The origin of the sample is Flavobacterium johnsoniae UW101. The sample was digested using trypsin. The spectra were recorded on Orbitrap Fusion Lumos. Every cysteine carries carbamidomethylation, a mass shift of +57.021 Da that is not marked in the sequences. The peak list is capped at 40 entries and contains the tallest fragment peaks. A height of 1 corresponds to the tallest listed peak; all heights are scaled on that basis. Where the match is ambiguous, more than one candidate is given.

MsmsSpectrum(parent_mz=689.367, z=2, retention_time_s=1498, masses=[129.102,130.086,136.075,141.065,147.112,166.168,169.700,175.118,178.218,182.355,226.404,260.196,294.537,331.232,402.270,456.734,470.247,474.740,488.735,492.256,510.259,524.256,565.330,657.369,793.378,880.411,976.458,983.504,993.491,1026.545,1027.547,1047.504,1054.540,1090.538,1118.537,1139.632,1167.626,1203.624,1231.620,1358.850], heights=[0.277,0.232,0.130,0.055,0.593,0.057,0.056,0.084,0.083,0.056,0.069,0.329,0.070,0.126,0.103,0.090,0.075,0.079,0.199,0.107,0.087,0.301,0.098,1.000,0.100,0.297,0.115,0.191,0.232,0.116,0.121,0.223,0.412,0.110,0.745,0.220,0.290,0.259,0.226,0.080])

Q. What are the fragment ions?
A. {"147.11": "y(1) +K", "260.20": "y(2) +I", "331.23": "y(3) +A", "402.27": "y(4) +A", "565.33": "y(5) +Y", "470.25": "b(4)", "976.46": "b(8)", "488.74": "b(8)^2", "1047.50": "b(9) +A", "524.26": "b(9)^2", "1118.54": "b(10) +A", "1231.62": "b(11) +I", "129.10": "y(1)-H2O", "130.09": "y(1)-NH3", "983.50": "b(9)-CH4SO", "1054.54": "b(10)-CH4SO", "1167.63": "b(11)-CH4SO", "1090.54": "a(10)", "1203.62": "a(11)", "657.37": "precursor-CH4SO^2", "136.08": "Imm-Y"}

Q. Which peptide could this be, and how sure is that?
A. ANQRPM[Oxidation]VYAAIK 0.99